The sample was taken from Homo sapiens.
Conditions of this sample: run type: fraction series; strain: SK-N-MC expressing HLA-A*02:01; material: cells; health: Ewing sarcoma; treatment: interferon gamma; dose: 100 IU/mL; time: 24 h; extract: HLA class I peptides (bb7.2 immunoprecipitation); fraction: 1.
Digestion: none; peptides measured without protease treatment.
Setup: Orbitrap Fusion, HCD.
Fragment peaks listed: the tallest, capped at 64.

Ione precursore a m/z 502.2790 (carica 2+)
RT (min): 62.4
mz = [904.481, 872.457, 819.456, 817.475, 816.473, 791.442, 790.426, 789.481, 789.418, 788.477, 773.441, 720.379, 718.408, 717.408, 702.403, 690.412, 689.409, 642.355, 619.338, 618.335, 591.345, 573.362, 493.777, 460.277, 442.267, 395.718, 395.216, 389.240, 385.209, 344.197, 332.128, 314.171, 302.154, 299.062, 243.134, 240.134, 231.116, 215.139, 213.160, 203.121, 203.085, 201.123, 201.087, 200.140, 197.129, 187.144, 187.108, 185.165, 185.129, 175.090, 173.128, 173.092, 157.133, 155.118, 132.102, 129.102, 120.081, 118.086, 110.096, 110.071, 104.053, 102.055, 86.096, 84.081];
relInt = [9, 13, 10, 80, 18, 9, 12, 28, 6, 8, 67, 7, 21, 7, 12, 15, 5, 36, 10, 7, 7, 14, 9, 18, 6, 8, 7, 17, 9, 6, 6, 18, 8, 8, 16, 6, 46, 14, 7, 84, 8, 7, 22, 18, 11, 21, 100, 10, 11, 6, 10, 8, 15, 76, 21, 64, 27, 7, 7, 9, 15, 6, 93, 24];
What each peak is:
132.102	y1
389.240	y3
460.277	y4
573.362	y5
702.403	y6
773.441	y7
904.481	y8
231.116	b2
302.154	b3
872.457	b8
243.134	y2-H2O
442.267	y4-H2O
203.121	a2
314.171	int(AEL)
332.128	int(MAE)
385.209	int(AELA)
84.081	immonium K-NH3
86.096	immonium L/I
102.055	immonium E
104.053	immonium M
ID: VMAELAKEL [99%]
Modifications: none
Chemical formula: C44H78N10O14S
Calculated monoisotopic mass: 1002.5420 Da
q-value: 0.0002
Protein match: Glutaredoxin-3 (GLRX3, O76003)
Protein positions: 52-60
Organism: Homo sapiens
Neutral mass: 1002.543 Da
Order not fixed by the main ion series: K7-E8